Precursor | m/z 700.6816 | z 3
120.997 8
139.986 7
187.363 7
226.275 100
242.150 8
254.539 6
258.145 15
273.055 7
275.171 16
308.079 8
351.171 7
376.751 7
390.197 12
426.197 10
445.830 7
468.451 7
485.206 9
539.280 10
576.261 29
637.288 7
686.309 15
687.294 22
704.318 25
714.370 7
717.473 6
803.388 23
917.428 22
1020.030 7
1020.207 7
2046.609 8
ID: AGISNLTGVAGNQNVQGEDQK - 90%
Calculated mass: 2099.0243 Da
Precursor error: -0.6 ppm
Cleavages seen: 8 of 20
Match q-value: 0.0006
From protein: fructose-bisphosphatase (CHLRE_12g510650v5, A8IKQ0)
Species: Chlamydomonas reinhardtii
Peak assignments:
120.997 8 unknown
139.986 7 unknown
187.363 7 unknown
226.275 100 unknown
242.150 8 b3
254.539 6 unknown
258.145 15 y2-NH3
273.055 7 unknown
275.171 16 y2
308.079 8 unknown
351.171 7 unknown
376.751 7 unknown
390.197 12 y3
426.197 10 b5-NH3
445.830 7 unknown
468.451 7 unknown
485.206 9 unknown
539.280 10 b6-NH3
576.261 29 y5
637.288 7 unknown
686.309 15 y6-H2O
687.294 22 y6-NH3
704.318 25 y6
714.370 7 b8
717.473 6 unknown
803.388 23 y7
917.428 22 y8
1020.030 7 unknown
1020.207 7 unknown
2046.609 8 unknown

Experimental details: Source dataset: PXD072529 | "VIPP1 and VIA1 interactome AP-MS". Species in the dataset: Synechocystis sp. PCC 6803 and Chlamydomonas reinhardtii. Recorded for this sample: extract: co-immunoprecipitation eluate, in-gel trypsin digest. Digested with trypsin. For these spectra the fragmentation method was HCD.